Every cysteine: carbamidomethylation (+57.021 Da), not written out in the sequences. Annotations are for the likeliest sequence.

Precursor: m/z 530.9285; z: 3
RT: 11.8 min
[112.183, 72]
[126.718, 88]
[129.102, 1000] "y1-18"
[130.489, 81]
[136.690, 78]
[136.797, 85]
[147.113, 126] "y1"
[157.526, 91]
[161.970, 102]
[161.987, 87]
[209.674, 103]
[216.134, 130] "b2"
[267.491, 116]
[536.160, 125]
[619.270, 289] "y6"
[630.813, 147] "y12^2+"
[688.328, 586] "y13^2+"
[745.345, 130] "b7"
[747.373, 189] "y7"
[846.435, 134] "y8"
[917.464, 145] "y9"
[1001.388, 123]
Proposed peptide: SKDSQQAVKGDGQDK
Reliability: 99%
Next best: -
PTMs: none; Formula: C63H107N21O27; Monoisotopic mass: 1589.7645 Da; Error: -0.5 ppm; Backbone bonds with an ion: 7 of 14; Residues whose order the peaks leave open: S1-K2, S4-Q6, G10-D14

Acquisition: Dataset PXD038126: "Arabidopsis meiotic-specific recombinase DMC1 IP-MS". The sample comes from Arabidopsis thaliana. Experimental condition: treatment: anti-FLAG immunoprecipitation. For digestion, trypsin was used. Instrument = Orbitrap Fusion Lumos; fragmentation = HCD.